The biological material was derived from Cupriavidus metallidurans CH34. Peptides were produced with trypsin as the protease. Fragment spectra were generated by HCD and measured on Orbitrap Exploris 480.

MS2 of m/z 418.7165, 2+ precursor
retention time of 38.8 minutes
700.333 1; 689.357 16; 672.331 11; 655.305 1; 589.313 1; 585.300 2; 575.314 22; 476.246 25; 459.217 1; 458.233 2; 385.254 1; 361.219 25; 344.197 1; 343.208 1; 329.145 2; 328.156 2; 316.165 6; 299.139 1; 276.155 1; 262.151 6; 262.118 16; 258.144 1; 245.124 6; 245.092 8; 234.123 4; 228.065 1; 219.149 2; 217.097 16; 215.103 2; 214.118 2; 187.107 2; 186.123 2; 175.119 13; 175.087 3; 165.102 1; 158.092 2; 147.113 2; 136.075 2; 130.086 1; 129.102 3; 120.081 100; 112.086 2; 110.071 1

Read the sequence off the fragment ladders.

Precursor m/z 418.7165 at 2+ works out to 835.418 Da neutral mass.

y series, read from the C-terminus, beginning at water plus a proton (19.018):
y1 175.119: +156.101 = R
y2 262.151: +87.032 = S
y3 361.219: +99.068 = V
y4 476.246: +115.027 = D
y5 575.314: +99.068 = V
y6 689.357: +114.043 = N
Last y ion to MH+: 147.07 = F

The matched peptide is FNVDVSR, calculated mass 835.419 Da.

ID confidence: 99%
Peak labels: R-NH3 immonium at 112.086, F immonium at 120.081, y1-NH3 at 158.092, y1 at 175.119, NV-CO internal at 186.123, VS internal at 187.107, NV internal at 214.118, VD internal at 215.103, a2 at 234.123, b2-NH3 at 245.092, y2-NH3 at 245.124, b2 at 262.118, y2 at 262.151, NVD internal at 329.145, y3-H2O at 343.208, y3-NH3 at 344.197, y3 at 361.219, y4-H2O at 458.233, y4-NH3 at 459.217, y4 at 476.246, y5 at 575.314, y6-NH3 at 672.331, y6 at 689.357